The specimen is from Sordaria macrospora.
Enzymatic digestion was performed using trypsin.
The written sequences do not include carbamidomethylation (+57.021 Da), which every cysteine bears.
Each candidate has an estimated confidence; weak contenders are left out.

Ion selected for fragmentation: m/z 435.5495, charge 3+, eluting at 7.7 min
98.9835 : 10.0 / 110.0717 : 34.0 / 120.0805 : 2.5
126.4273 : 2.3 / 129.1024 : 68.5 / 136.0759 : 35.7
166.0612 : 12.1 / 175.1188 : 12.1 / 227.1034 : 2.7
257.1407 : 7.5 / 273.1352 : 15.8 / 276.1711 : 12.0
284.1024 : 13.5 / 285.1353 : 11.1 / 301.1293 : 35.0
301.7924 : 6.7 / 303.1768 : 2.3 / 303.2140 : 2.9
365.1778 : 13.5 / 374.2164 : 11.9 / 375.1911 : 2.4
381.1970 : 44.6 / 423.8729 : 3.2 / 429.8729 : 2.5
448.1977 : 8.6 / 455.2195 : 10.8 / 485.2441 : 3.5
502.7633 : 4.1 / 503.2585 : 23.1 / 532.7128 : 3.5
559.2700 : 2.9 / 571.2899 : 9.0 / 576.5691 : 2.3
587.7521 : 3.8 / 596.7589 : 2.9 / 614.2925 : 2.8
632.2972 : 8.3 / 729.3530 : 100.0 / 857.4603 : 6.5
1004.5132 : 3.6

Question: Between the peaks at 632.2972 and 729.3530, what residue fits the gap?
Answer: The observed gap, 97.0558, agrees with the residue mass of proline (P), 97.0528.

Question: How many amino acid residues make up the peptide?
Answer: Number of residues: 10.

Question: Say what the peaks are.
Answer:
m/z 175.12: y1
m/z 303.18: y2
m/z 374.22: y3
m/z 503.26: y4
m/z 632.30: y5
m/z 729.35: y6
m/z 365.18: y6(2+)
m/z 1004.51: y8
m/z 502.76: y8(2+)
m/z 571.29: y9(2+)
m/z 381.20: y9(3+)
m/z 301.13: b2
m/z 448.20: b3
m/z 485.24: y4-H2O
m/z 614.29: y5-H2O
m/z 559.27: b4-NH3
m/z 273.14: a2
m/z 429.87: precursor-NH3(3+)
m/z 227.10: PE internal
m/z 257.14: HF-CO internal
m/z 276.17: FK internal
m/z 285.14: HF internal
m/z 110.07: imm. H
m/z 120.08: imm. F
m/z 136.08: imm. Y

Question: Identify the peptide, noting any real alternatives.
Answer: YHFKPEEAQR
Estimated confidence: 0.99